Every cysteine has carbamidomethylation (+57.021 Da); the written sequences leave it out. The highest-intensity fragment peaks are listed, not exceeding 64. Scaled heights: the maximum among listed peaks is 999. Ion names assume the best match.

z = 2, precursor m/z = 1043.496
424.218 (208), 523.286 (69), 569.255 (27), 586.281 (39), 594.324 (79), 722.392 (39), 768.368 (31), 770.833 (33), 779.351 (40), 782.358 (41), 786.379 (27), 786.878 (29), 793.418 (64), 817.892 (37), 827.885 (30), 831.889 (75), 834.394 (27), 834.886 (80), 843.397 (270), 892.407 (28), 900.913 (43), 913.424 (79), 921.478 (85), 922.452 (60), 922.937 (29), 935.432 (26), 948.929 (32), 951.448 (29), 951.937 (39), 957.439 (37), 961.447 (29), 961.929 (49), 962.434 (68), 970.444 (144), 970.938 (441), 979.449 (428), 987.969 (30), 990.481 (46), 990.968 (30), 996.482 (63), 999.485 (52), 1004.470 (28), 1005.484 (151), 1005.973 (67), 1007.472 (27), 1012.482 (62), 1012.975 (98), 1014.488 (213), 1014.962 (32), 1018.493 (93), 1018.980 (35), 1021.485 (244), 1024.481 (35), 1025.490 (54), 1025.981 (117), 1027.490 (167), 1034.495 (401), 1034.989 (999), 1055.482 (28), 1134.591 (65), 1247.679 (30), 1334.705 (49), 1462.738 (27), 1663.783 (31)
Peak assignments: nothing assigned
Hits: unknown
Measured neutral mass: 2084.977 Da

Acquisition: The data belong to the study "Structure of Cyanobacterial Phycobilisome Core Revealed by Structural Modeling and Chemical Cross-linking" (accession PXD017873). Sample organism: Synechocystis sp. PCC 6803 substr. GT-S. Peptides were produced with trypsin as the protease. The spectra were recorded on Q Exactive HF.